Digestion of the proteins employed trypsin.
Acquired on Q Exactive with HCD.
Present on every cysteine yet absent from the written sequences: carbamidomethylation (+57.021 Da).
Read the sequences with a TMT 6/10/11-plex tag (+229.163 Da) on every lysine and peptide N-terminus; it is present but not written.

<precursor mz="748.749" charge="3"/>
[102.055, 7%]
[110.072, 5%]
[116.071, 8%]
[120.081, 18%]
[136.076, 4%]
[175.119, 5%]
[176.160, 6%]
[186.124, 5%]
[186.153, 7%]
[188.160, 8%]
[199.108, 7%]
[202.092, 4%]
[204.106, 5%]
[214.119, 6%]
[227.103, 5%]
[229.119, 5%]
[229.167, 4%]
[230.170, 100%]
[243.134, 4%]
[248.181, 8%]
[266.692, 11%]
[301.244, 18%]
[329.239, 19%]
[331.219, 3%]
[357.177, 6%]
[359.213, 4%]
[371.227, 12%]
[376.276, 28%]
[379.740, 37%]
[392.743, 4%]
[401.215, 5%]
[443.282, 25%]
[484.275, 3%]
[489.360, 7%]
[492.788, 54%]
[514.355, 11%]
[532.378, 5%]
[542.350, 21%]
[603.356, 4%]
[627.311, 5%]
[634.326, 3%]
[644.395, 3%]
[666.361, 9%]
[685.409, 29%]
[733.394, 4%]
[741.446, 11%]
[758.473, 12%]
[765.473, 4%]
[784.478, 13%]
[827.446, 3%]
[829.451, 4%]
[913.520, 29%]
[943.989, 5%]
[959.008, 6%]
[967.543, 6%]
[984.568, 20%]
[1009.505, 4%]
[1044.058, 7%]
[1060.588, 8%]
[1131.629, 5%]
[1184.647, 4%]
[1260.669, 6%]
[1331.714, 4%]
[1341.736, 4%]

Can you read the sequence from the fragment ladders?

The 3+ precursor ion, m/z 748.749, has neutral mass 2243.225 Da.

For the y series, read from the C-terminus and start from water plus a proton (19.018):
y1 376.276: +357.258 = K(+229.16)
y2 532.378: +156.102 = R
y4 758.473: +226.095 = a gap, perhaps E + P
y6 984.568: +226.095 = a gap, perhaps E + P
y8 1184.647: +200.079 = a gap, perhaps A + E
y9 1331.714: +147.067 = F
MH+ exceeds the last y ion by 912.52, corresponding to a gap (residues unknown)

b-ion series, N-terminus onward, starting at 1.007 (a proton):
b1 329.239: +328.232 = V with the terminal +229.16
b2 443.282: +114.043 = N
b3 542.350: +99.068 = V
b4 685.409: +143.059 = E(+14.02)
b5 784.478: +99.069 = V
b6 913.520: +129.042 = E
b7 1060.588: +147.068 = F
b8 1131.629: +71.041 = A
b9 1260.669: +129.040 = E

Reading, N- to C-terminus: VNVE(+14.02)VEFAE[gap 226.095][gap 226.095]RK (unresolved stretches are given as masses).

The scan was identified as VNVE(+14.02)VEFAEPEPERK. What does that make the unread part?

PE accounts for the 226.095 gap (calc. 226.095).
PE accounts for the 226.095 gap (calc. 226.095).
Its calculated mass is 2243.220 Da, and the precursor gives 2243.225.

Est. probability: 90%
Labelled peaks:
102.055: E immonium
120.081: F immonium
186.124: internal-NV-CO
199.108: internal-EP-CO
214.119: internal-NV
227.103: internal-EP
229.119: internal-VE
230.170: cleaved tag
243.134: internal-VE(+14.02)
266.692: y2++
301.244: a1
329.239: b1
357.177: internal-NVE(+14.02)
371.227: y4-NH3++
376.276: y1
379.740: y4++
443.282: b2
484.275: y6-NH3++
492.788: y6++
514.355: a3
532.378: y2
542.350: b3
644.395: y3-NH3
666.361: y9++
685.409: b4
741.446: y4-NH3
758.473: y4
784.478: b5
913.520: b6
967.543: y6-NH3
984.568: y6
1060.588: b7
1131.629: b8
1184.647: y8
1260.669: b9
1331.714: y9